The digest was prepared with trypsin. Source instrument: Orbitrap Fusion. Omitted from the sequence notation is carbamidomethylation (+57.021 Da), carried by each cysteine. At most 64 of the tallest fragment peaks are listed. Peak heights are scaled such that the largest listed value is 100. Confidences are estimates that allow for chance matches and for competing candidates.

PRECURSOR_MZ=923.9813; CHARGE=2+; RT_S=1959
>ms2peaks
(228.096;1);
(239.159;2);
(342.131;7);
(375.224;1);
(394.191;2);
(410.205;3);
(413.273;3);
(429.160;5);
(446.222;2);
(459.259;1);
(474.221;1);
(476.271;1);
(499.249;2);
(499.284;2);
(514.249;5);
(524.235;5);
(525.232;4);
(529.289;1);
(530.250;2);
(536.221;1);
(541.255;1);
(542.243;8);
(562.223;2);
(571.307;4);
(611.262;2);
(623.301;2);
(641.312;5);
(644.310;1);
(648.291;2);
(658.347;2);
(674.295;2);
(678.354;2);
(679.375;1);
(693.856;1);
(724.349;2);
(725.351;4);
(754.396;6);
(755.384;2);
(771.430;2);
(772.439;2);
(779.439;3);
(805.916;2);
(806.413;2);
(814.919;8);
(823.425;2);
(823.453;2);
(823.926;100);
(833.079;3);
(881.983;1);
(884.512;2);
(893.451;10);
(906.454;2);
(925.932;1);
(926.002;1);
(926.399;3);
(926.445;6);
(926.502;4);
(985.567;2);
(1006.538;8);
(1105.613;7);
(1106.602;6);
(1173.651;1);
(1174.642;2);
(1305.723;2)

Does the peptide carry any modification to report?
Nope.

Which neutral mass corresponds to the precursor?
Computed: 1845.948 Da. Method: (m/z − 1.00728) × 2.

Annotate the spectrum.
y15^2 = 823.926, y8 = 893.451, y9 = 1006.538, b5 = 542.243, y15-H2O^2 = 814.919, y10 = 1105.613, int(PED) = 342.131, int(PEDSIV) = 641.312, b5-H2O = 524.235, int(PEDS) = 429.160, a5 = 514.249, int(SIVL) = 413.273, b8-H2O = 823.425, y12 = 1305.723, b6-H2O = 611.262, b7-H2O = 724.349, y3 = 375.224, y4 = 476.271

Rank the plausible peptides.
SIPEDSIVLNTTTTEVK
Match probability: 99%

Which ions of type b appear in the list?
b5.

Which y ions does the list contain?
y3, y4, y8, y9, y10, y12 and y15.

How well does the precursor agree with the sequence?
From the calculated m/z, 923.9858, an error of -4.9 ppm follows.